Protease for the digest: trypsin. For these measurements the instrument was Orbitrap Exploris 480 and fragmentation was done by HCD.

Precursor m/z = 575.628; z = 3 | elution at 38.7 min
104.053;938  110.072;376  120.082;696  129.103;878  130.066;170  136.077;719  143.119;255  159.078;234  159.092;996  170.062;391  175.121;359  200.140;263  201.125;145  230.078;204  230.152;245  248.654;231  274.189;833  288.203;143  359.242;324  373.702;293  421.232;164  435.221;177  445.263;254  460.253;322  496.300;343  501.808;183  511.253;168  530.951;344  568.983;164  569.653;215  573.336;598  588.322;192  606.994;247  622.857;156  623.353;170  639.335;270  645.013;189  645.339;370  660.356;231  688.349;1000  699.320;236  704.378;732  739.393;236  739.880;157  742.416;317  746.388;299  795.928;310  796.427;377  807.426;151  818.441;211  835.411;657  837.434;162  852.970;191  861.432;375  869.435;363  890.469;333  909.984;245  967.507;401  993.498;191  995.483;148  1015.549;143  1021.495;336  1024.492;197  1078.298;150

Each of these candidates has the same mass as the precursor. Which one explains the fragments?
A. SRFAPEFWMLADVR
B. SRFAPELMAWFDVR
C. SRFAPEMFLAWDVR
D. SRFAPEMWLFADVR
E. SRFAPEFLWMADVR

Candidate A, SRFAPEFWMLADVR. Tally of matched b and y ions: 10 for A, 3 for B, 3 for C, 4 for D and 6 for E.

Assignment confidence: near certain, 99%
Peak assignments: 104.05 = Imm-M; 120.08 = Imm-F; 159.09 = Imm-W; 175.12 = y(1); 274.19 = y(2); 460.25 = y(4); 511.25 = b(8)^2; 573.34 = y(5); 688.35 = b(6); 704.38 = y(6); 835.41 = b(7); 890.47 = y(7); 993.50 = a(8); 1021.50 = b(8)